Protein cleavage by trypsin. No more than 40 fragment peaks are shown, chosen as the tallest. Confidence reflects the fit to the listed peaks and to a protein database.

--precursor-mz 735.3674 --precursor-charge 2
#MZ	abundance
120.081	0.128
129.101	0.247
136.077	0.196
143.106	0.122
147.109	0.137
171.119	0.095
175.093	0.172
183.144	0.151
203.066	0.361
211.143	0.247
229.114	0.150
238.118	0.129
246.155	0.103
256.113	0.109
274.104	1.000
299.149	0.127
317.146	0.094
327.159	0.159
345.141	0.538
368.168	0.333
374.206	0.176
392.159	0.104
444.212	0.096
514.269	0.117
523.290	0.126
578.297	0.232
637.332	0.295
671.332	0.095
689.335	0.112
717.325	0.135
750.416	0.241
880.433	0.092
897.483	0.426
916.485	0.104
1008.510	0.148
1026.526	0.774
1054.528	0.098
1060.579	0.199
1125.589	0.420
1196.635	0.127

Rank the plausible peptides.
SDAAVEFINNYVK (near certain)

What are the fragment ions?
y4 at 523.290 | y5 at 637.332 | y6 at 750.416 | y7 at 897.483 | y8 at 1026.526 | y9 at 1125.589 | y10 at 1196.635 | b2 at 203.066 | b3 at 274.104 | b4 at 345.141 | b5 at 444.212 | y1-H2O at 129.101 | y8-H2O at 1008.510 | a4 at 317.146 | internal-NNY at 392.159 | immonium F at 120.081 | immonium Y at 136.077

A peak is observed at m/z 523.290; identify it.
m/z 523.290, ion y4, the last 4 residues (NYVK), charge 1+.

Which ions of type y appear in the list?
y4, y5, y6, y7, y8, y9 and y10.

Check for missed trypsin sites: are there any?
No missed cleavages.